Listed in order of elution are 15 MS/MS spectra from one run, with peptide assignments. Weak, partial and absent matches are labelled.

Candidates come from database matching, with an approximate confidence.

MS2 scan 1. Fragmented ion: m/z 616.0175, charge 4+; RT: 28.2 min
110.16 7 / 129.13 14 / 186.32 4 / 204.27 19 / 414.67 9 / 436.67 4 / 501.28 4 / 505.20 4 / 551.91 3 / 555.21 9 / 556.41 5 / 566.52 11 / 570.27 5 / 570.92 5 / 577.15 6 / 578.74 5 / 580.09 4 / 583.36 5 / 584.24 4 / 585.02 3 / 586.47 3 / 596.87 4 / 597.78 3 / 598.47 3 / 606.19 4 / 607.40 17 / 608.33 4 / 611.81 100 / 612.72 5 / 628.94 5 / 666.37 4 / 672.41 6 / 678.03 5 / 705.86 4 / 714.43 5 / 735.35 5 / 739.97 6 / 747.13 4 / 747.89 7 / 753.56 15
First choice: EDGKEGHHEEGGKEDLHEEDGK
Conf.: 90%
Lower-ranked matches: none in contention
Peak annotations:
ion	m/z
y2+	204.27
y6+	714.43
y7++	414.67
y11++	628.94
y1-H2O+	129.13
b7+ or b20+++	753.56
prec-H2O++++	611.81
imm. H	110.16

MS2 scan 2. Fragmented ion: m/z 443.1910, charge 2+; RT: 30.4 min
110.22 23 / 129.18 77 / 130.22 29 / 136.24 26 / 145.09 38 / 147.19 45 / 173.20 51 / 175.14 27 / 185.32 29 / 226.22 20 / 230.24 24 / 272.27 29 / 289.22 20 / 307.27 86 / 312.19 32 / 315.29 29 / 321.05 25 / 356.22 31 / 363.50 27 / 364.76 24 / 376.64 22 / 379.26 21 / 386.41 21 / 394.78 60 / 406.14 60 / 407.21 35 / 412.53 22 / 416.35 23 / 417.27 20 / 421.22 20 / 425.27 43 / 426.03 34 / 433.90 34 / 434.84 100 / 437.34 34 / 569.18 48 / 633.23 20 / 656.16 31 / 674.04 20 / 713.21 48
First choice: DGGSYVC(cam)K
Conf.: 99%
Lower-ranked matches: none in contention
Peak annotations:
ion	m/z
y1+	147.19
y2+	307.27
y3+	406.14
y4+	569.18
y5+	656.16
y6+	713.21
b2+	173.20
b3+	230.24
a2+	145.09
prec-H2O++	433.90
imm. Y	136.24

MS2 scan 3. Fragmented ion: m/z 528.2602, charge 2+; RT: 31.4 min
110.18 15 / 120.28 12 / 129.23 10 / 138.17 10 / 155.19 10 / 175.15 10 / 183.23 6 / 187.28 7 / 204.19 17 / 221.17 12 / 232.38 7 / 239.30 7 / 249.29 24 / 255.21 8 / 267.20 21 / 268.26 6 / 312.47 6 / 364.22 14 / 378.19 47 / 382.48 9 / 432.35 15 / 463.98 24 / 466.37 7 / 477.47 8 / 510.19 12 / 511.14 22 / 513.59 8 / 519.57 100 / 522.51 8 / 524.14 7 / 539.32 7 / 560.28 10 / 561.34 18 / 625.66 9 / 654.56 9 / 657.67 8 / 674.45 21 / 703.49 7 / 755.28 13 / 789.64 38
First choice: EHDLETVGR
Conf.: 99%
Lower-ranked matches: none in contention
Peak annotations:
ion	m/z
y1+	175.15
y2+	232.38
y4+	432.35
y5+	561.34
y6+	674.45
y7+	789.64
y8++	463.98
b2+	267.20
b2-H2O+	249.29
b3-H2O+	364.22
prec-H2O++	519.57
imm. H	110.18

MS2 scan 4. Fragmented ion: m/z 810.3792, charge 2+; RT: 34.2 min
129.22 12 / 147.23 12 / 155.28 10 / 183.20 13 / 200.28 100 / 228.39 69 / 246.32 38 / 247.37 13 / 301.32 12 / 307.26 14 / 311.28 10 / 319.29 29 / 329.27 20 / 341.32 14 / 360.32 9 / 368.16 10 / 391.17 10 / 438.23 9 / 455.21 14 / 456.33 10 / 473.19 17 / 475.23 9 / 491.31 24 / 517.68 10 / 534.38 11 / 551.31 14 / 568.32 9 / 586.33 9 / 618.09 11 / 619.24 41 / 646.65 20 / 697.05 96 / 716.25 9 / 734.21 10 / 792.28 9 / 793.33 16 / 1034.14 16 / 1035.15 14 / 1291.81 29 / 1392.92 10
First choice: NLTGSLGGGEDKGDGDK
Conf.: 99%
Lower-ranked matches: none in contention
Peak annotations:
ion	m/z
y1+	147.23
y3+	319.29
y5+	491.31
y6+	619.24
y7+	734.21
y11++	517.68
y13++	618.09
y14+	1291.81
y14++	646.65
y15+	1392.92
y15++	697.05
b2+	228.39
b3+	329.27
b6+	586.33
y1-H2O+	129.22
b3-H2O+	311.28
b4-H2O+	368.16
b5-H2O+	455.21
b6-H2O+	568.32
a2+	200.28
a3+	301.32
b5+ or y5-H2O+	473.19

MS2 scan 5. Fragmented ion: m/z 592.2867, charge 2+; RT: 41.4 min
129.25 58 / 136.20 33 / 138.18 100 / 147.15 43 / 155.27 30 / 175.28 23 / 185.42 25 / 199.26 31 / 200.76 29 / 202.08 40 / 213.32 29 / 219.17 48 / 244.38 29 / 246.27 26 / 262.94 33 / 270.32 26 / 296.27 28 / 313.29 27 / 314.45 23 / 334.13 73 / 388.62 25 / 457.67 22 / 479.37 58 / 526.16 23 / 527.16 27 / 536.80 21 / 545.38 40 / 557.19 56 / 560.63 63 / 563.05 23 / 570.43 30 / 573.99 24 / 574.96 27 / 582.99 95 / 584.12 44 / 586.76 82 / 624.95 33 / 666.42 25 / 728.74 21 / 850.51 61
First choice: AM(ox)DPSGSLYVK
Conf.: 99%
Lower-ranked matches: none in contention
Peak annotations:
ion	m/z
y1+	147.15
y2+	246.27
y6+	666.42
y8+	850.51
b2+	219.17
b3+	334.13
y1-H2O+	129.25
y5-H2O++	296.27
b6-H2O+ or y10++	557.19
prec-H2O++	582.99
imm. Y	136.20

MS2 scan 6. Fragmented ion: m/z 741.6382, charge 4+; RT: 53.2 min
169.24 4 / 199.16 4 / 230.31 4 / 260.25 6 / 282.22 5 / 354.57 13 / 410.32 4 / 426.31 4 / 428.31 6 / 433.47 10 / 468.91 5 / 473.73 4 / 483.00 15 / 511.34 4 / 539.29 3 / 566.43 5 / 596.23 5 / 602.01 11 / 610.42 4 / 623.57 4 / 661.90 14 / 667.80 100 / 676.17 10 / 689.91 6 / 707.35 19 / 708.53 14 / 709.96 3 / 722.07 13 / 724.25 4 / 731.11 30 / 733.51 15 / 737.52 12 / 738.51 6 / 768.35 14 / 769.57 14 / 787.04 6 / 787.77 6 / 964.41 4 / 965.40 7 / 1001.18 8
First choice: VPTQPTSGPVPTTQIQEASAEHPPAVAPR
Conf.: 90%
Lower-ranked matches: none in contention
Peak annotations:
ion	m/z
y6+	610.42
y7+	707.35
y7++	354.57
y11++	566.43
y12++	602.01
y15++	787.04
y19+++	667.80
b4+	426.31
b8+	768.35
b9++	433.47
b10+	964.41
b10++	483.00
a2+	169.24
prec-H2O++++	737.52

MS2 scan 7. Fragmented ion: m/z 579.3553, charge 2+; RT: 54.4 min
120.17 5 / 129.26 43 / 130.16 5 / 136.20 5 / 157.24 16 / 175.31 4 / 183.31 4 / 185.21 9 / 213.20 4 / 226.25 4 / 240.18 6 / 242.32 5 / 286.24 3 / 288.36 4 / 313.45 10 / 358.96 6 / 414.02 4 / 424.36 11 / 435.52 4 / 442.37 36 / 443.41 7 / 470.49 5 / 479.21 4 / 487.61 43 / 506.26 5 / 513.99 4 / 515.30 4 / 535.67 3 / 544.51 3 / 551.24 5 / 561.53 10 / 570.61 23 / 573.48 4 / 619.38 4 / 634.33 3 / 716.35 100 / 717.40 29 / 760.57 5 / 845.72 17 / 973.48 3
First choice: ALKEPLAFLR
Conf.: 99%
Lower-ranked matches: none in contention
Peak annotations:
ion	m/z
y1+	175.31
y2+	288.36
y3+	435.52
y4+	506.26
y5+	619.38
y6+	716.35
y6++	358.96
y7+	845.72
y8++	487.61
b2+	185.21
b3+	313.45
b4+	442.37
b4-H2O+	424.36
b6-H2O+	634.33
a2+ or y1-H2O+	157.24
prec-H2O++	570.61
imm. F	120.17
b4+ 13C	443.41
y6+ 13C	717.40

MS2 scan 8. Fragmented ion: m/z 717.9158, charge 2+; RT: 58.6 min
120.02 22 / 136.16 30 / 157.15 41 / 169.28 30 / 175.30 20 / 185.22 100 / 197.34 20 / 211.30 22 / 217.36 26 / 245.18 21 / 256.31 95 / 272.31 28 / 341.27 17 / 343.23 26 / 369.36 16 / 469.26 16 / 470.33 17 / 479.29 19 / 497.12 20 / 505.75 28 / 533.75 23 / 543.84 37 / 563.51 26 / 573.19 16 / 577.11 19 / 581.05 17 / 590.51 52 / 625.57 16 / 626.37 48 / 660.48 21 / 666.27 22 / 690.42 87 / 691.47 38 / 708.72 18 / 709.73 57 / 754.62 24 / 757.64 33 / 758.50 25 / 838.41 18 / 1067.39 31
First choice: ALALGATFPLHAPR
Conf.: 99%
Lower-ranked matches: none in contention
Peak annotations:
ion	m/z
y1+	175.30
y2+	272.31
y3+	343.23
y6+	690.42
y9++	505.75
y10++	533.75
y11++	590.51
b2+	185.22
b3+	256.31
b4+	369.36
b6-H2O+	479.29
a4+	341.27
a6+	469.26
a2+ or y1-H2O+	157.15
imm. F	120.02
y6+ 13C	691.47

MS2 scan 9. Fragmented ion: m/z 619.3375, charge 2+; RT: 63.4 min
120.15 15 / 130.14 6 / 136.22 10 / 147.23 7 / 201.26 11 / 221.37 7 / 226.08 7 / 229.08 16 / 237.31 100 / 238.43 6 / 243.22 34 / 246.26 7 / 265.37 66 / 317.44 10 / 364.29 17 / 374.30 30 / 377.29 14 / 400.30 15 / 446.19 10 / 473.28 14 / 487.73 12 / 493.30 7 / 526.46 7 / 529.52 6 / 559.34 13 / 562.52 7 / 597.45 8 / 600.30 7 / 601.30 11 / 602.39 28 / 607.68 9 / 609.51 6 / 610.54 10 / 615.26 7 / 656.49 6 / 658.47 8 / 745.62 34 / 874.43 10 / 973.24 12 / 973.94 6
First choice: TYVESVLEGIK
Conf.: 99%
Lower-ranked matches: none in contention
Peak annotations:
ion	m/z
y1+	147.23
y3+	317.44
y4+	446.19
y5+	559.34
y6+	658.47
y7+	745.62
y8+	874.43
y9++	487.73
b2+	265.37
b3+	364.29
b4+	493.30
y1-NH3+	130.14
y2-NH3+	243.22
a2+	237.31
prec-H2O++	610.54
imm. Y	136.22

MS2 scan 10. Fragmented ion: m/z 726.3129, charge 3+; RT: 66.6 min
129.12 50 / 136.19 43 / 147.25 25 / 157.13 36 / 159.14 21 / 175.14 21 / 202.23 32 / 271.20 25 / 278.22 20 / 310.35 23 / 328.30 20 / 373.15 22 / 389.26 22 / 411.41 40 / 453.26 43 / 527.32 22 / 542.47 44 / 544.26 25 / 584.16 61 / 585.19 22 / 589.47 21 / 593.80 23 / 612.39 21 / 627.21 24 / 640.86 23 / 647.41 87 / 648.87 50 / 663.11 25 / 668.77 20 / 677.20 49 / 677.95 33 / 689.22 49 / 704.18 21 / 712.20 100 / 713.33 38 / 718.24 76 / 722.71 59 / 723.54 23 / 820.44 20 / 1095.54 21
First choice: NSDGAVTWDEYNIQMYDR
Conf.: 90%
Lower-ranked matches: none in contention
Peak annotations:
ion	m/z
y1+	175.14
y3+	453.26
y4+	584.16
y5+	712.20
b2+	202.23
b6+	544.26
b12++	677.20
y1-H2O+	157.13
b6-NH3+	527.32
b7-H2O+	627.21
imm. Y	136.19
imm. W	159.14
y4+ 13C	585.19
y5+ 13C	713.33

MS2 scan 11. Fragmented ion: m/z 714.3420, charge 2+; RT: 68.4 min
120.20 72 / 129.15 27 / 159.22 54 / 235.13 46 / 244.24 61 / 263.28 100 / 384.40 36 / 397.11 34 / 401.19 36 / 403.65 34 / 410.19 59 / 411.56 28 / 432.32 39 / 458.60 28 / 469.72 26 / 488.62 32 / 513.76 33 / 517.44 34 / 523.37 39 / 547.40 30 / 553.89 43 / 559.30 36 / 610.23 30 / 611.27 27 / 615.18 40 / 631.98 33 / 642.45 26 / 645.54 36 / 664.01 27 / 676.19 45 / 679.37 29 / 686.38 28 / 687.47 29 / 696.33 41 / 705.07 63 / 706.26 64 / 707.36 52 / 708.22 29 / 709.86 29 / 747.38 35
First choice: DFFLSAAEDGTVR
Conf.: 99%
Lower-ranked matches: none in contention
Peak annotations:
ion	m/z
y4+	432.32
y5+	547.40
y6+	676.19
y7+	747.38
b2+	263.28
b3+	410.19
b4+	523.37
b5+	610.23
a2+	235.13
imm. F	120.20

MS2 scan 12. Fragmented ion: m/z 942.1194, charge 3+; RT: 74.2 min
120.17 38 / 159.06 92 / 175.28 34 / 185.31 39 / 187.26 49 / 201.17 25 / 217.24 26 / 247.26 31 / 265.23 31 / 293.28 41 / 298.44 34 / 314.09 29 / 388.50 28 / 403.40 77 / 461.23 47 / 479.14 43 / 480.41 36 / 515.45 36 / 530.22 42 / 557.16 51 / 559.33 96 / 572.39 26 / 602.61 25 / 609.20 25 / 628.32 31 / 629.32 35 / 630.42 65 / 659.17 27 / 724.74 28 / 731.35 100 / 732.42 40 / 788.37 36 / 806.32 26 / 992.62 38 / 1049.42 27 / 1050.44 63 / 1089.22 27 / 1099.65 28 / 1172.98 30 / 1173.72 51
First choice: LAEEESFPGFVNLNSTETQTAGVIDR
Conf.: 90%
Lower-ranked matches: none in contention
Peak annotations:
ion	m/z
y1+	175.28
y3+	403.40
y5+	559.33
y6+	630.42
y7+	731.35
b2+	185.31
b3+	314.09
b5+	572.39
b6+	659.17
b7+	806.32
b20-H2O++	1089.22
imm. F	120.17
y7+ 13C	732.42

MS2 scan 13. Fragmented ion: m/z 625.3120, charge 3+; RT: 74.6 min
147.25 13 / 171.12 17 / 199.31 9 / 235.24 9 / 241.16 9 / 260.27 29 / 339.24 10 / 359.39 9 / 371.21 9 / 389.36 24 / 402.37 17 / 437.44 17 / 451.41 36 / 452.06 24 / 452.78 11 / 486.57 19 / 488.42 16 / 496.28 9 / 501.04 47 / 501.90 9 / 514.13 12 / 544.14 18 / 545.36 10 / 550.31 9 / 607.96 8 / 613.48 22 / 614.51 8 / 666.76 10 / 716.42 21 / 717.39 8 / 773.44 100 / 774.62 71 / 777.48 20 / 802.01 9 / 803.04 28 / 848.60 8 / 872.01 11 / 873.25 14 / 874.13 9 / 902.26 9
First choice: EEQVMDAAPIKEEGSLK
Conf.: 70%
Lower-ranked matches: none in contention
Peak annotations:
ion	m/z
y1+	147.25
y2+	260.27
y9++	501.04
y16++	873.25
b9++	486.57
y7-NH3+	773.44
b2-H2O+	241.16
a3+	359.39

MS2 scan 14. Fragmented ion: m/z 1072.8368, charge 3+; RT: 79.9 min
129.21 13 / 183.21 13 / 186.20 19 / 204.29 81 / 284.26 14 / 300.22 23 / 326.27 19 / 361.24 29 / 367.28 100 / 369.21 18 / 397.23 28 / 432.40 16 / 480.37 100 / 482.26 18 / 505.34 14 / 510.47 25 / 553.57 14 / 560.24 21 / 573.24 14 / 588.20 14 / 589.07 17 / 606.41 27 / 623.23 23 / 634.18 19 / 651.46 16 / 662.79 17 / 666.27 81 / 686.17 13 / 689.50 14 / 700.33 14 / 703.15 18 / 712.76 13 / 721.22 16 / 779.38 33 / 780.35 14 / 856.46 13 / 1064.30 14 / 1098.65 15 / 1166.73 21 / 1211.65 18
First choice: MGGNYGASLLAQC(cam)EAVENGC(cam)QQVLWLYGK
Conf.: 60%
Lower-ranked matches: none in contention
Peak annotations:
ion	m/z
y2+	204.29
y3+	367.28
y4+	480.37
y5+	666.27
y6+	779.38
b7+	651.46
y1-H2O+	129.21
y2-H2O+	186.20
b5-H2O+	505.34
y6+ 13C	780.35

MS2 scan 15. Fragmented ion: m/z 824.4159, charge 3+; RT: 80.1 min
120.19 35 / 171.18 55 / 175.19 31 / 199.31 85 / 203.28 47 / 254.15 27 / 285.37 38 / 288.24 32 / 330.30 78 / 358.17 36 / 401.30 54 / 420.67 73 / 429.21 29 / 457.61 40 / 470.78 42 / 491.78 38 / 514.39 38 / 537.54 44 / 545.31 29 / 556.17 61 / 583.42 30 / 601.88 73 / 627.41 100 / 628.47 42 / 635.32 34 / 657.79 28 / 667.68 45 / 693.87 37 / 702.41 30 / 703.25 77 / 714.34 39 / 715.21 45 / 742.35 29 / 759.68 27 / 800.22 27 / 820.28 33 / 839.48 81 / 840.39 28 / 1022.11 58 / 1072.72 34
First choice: ARGEAAEDLC(cam)EMALDPDLLLLR
Conf.: 99%
Lower-ranked matches: none in contention
Peak annotations:
ion	m/z
y1+	175.19
y2+	288.24
y3+	401.30
y4+	514.39
y5+	627.41
y6+	742.35
y7+	839.48
y11++	635.32
b6+	556.17
b8+	800.22
b11++	601.88
b12++	667.68
b13++	703.25
b14++	759.68
y5+ 13C	628.47
y7+ 13C	840.39

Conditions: The sample originates from Mus musculus. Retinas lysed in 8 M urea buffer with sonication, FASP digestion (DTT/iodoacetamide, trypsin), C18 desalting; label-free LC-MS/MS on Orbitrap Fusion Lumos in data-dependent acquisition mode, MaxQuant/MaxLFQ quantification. Sample details: material: retina; genotype: RhoP23H/WT heterozygous; health: retinitis pigmentosa model (autosomal dominant). The protease here was trypsin. MS/MS on Orbitrap Fusion Lumos, fragmentation by HCD. Fragment tolerance: 0.5 m/z.